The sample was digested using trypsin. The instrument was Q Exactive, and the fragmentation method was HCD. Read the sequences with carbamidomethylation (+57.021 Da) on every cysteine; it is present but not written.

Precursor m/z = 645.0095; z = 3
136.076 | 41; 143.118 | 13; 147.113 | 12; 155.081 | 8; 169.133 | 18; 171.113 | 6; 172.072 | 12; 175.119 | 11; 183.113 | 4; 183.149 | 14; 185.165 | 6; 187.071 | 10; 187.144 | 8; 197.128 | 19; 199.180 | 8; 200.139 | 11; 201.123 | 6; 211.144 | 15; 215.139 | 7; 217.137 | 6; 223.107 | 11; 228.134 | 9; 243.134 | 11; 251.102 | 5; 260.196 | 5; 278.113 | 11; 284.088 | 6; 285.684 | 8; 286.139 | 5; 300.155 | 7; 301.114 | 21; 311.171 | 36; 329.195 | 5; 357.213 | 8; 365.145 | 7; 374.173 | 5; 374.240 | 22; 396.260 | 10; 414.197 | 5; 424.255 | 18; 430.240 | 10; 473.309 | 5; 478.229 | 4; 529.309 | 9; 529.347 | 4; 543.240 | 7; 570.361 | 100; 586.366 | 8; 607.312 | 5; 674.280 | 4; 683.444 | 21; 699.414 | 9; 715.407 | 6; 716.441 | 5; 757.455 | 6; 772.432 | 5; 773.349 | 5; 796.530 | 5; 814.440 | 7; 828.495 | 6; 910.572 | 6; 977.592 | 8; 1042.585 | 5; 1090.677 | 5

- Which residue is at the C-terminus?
  K (lysine).

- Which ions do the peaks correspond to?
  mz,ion
136.076,immonium Y
147.113,y1
169.133,PV-CO internal
172.072,b2
183.149,IP-CO internal
187.071,GE internal
197.128,PV internal
200.139,NL-CO internal
211.144,IP internal
215.139,EL-CO internal
223.107,SY-CO internal
228.134,NL internal
243.134,EL internal
251.102,SY internal
260.196,y2
278.113,YN internal
284.088,b3-NH3
285.684,y5++
300.155,GEL internal
301.114,b3
311.171,PVN internal
357.213,y3-NH3
365.145,SYN internal
374.173,LEM internal
374.240,y3
414.197,b4
424.255,IPVN internal
473.309,y4
478.229,SYNL internal
543.240,b5
570.361,y5
674.280,b6
683.444,y6
773.349,b7
796.530,y7
910.572,y8

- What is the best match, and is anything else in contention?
  NGELEMVSYNLIPVNLK
Confidence in the match: 0.99
Lower-ranked matches: none close

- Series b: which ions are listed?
  b2, b3, b4, b5, b6 and b7.

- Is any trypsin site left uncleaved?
  No missed sites.

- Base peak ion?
  m/z 570.361, ion y5, the last 5 residues (PVNLK), charge 1+.

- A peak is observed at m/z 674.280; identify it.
  At m/z 674.280: b6, corresponding to the first 6 residues (NGELEM), charge 1+.